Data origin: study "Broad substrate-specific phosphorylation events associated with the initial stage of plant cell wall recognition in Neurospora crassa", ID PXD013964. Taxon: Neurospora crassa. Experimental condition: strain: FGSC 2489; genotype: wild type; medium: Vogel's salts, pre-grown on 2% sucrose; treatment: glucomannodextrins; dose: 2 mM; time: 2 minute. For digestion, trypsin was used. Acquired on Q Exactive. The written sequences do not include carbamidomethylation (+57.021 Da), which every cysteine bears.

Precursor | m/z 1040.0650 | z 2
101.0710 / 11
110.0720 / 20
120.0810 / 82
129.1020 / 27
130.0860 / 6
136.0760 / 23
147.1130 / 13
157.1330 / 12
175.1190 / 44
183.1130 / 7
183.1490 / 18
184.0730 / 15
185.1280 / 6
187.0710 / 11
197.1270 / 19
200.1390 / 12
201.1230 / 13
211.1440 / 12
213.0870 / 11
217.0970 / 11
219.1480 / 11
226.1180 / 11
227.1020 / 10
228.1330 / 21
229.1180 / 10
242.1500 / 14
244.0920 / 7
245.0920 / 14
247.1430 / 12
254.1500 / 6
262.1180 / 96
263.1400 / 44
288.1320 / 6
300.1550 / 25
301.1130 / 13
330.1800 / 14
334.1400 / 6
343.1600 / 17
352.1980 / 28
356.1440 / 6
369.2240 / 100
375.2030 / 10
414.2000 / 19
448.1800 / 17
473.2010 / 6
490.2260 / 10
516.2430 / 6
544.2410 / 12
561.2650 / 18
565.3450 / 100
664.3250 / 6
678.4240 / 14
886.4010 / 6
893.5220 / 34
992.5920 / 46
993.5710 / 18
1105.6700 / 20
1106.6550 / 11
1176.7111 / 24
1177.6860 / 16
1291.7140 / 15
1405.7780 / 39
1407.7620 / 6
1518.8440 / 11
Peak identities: y1 (175.1190), y3 (369.2240), y5 (565.3450), y6 (678.4240), y8 (893.5220), y9 (992.5920), y10 (1105.6700), y11 (1176.7111), y13 (1405.7780), y14 (1518.8440), b2 (262.1180), b3 (375.2030), b4 (490.2260), b5 (561.2650), y3-NH3 (352.1980), b2-NH3 (245.0920), b4-NH3 (473.2010), b5-NH3 (544.2410), b8-NH3 (886.4010), AI-CO internal (157.1330), IP-CO internal (183.1490), AI internal (185.1280), DA internal (187.0710), PV internal (197.1270), NI-CO internal (200.1390), ID-CO internal (201.1230), IP internal (211.1440), NI internal (228.1330), ID internal (229.1180), IDA internal (300.1550), NDA internal (301.1130), NID internal (343.1600), NIDA internal (414.2000), imm. F (120.0810)
Peptide call: FNIDAINDAIVNTIPVPPR
ID confidence: 0.99
Modified residues: none
Chemical formula: C94H151N25O28
Monoisotopic mass: 2078.1160 Da
Matched intensity: 70%
Protein match: Eukaryotic translation initiation factor 2 subunit gamma (NCU02810, Q7SEK4)
Position in protein: 272-290